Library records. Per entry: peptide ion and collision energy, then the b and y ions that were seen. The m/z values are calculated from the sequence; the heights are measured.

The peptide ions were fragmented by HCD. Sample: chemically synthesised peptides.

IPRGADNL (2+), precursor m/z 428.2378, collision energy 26
132.102,33[y1+] 211.144,2[b2+] 246.145,10[y2+] 305.669,6[b6++] 362.690,18[b7++] 367.245,4[b3+] 371.696,31[y7++] 495.304,6[b5+]
610.331,43[b6+] 645.331,10[y6+] 724.374,100[b7+] 742.384,86[y7+]

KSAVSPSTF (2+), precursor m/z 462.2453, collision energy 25
166.086,100[y1+] 216.134,3[b2+] 267.134,40[y2+] 354.166,2[y3+] 379.706,1[b8++] 386.240,32[b4+] 451.219,21[y4+] 473.272,31[b5+]
538.251,25[y5+] 570.325,6[b6+] 657.357,48[b7+] 758.404,96[b8+]

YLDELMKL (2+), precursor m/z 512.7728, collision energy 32
132.102,14[y1+] 260.197,68[y2+] 277.155,25[b2+] 391.237,23[y3+] 392.182,10[b3+] 504.321,13[y4+] 521.224,7[b4+] 633.364,17[y5+]
748.391,100[y6+] 861.475,39[y7+]

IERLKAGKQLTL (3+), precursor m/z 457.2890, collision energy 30
132.102,63[y1+] 233.150,44[y2+] 243.134,6[b2+] 320.711,16[b5++] 356.229,23[b6++] 365.727,3[y7++] 384.740,2[b7++] 399.235,11[b3+]
429.774,2[y8++] 448.787,17[b8++] 474.292,2[y4+] 512.319,11[b4+] 512.817,44[b9++] 564.367,14[y10++] 569.359,81[b10++] 619.883,100[b11++]
628.888,71[y11++] 640.414,22[b5+] 659.409,11[y6+] 711.451,3[b6+] 730.446,13[y7+] 768.473,1[b7+] 896.568,5[b8+] 1024.626,2[b9+]

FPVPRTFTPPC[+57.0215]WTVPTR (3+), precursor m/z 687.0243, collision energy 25
175.119,2[y1+] 245.128,18[b2+] 344.197,14[b3+] 373.219,18[y3+] 380.211,1[y6++] 472.288,11[y4+] 473.761,12[b8++] 508.753,2[y8++]
522.287,5[b9++] 557.279,100[y9++] 570.814,4[b10++] 573.336,24[y5+] 607.803,2[y10++] 650.829,12[b11++] 681.337,11[y11++] 743.869,5[b12++]
759.415,20[y6+] 794.392,4[b13++] 843.927,2[b14++] 845.467,3[b7+] 858.438,69[y14++] 907.972,24[y15++] 919.445,10[y7+] 946.515,51[b8+]
956.499,12[y16++] 1016.498,25[y8+] 1113.551,8[y9+] 1300.651,3[b11+]

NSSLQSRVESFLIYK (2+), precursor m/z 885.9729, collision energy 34
147.113,34[y1+] 202.082,10[b2+] 289.114,2[b3+] 310.176,100[y2+] 423.260,21[y3+] 501.254,7[b9++] 530.257,2[b5+] 536.344,5[y4+]
544.770,14[b10++] 618.304,12[b11++] 674.846,9[b12++] 741.919,2[y12++] 770.445,2[y6+] 773.390,3[b7+] 785.435,3[y13++] 872.458,3[b8+]
1001.501,14[b9+] 1088.533,17[b10+] 1235.601,39[b11+] 1241.689,3[y10+] 1348.686,55[b12+] 1461.770,42[b13+] 1624.833,7[b14+]

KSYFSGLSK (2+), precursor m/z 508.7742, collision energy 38
147.113,44[y1+] 216.134,38[b2+] 234.145,100[y2+] 347.229,21[y3+] 379.198,6[b3+] 404.250,40[y4+] 491.282,58[y5+] 638.351,33[y6+]
670.320,8[b6+] 783.404,6[b7+] 801.414,21[y7+] 870.436,6[b8+] 888.446,35[y8+]

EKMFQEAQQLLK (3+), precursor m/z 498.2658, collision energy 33
147.113,64[y1+] 258.145,9[b2+] 260.197,48[y2+] 315.203,3[y5++] 350.721,3[y6++] 373.281,35[y3+] 389.185,16[b3+] 501.340,56[y4+]
629.398,71[y5+] 664.312,12[b5+] 682.374,3[y11++] 700.435,100[y6+] 793.355,8[b6+] 829.478,58[y7+] 864.392,5[b7+] 957.536,3[y8+]
992.451,4[b8+]

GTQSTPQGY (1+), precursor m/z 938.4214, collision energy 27
287.135,2[b3+] 367.161,3[y3+] 464.214,100[y4+] 475.215,3[b5+] 565.262,6[y5+] 700.326,1[b7+]

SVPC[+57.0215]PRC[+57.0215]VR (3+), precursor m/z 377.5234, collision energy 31
175.119,9[y1+] 187.108,7[b2+] 344.190,20[y5++] 424.205,18[y6++] 434.218,3[y3+] 472.731,100[y7++] 687.372,2[y5+]

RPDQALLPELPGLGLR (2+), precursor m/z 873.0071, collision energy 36
175.119,80[y1+] 254.161,34[b2+] 369.188,100[b3+] 612.383,23[y6+] 681.368,16[b6+] 725.467,46[y7+] 794.452,34[b7+] 951.562,67[y9+]
1020.547,57[b9+] 1064.646,20[y10+] 1133.631,31[b10+] 1177.730,18[y11+] 1248.767,20[y12+] 1376.826,56[y13+] 1491.853,18[y14+] 1588.906,23[y15+]

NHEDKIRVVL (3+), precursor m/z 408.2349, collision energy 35
132.102,85[y1+] 231.170,9[y2+] 252.109,100[b2+] 381.152,33[b3+] 447.233,78[b7++] 486.340,75[y4+] 496.179,21[b4+] 496.767,17[b8++]
554.827,4[y9++] 599.424,64[y5+] 727.519,8[y6+] 842.546,8[y7+] 971.588,9[y8+]

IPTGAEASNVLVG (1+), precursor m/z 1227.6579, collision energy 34
175.108,2[y2+] 211.144,18[b2+] 312.192,12[b3+] 369.213,13[b4+] 440.250,37[b5+] 569.293,73[b6+] 640.330,51[b7+] 727.362,22[b8+]
841.405,75[b9+] 940.473,100[b10+] 1053.557,16[b11+] 1152.626,4[b12+]

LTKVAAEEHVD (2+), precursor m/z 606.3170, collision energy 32
134.045,9[y1+] 215.139,16[b2+] 233.113,16[y2+] 343.234,17[b3+] 370.172,28[y3+] 442.302,44[b4+] 490.264,67[b9++] 499.251,67[y9++]
513.340,9[b5+] 539.798,16[b10++] 549.775,27[y10++] 699.294,36[y6+] 770.332,100[y7+] 842.462,19[b8+] 869.400,87[y8+] 979.521,8[b9+]
997.495,32[y9+]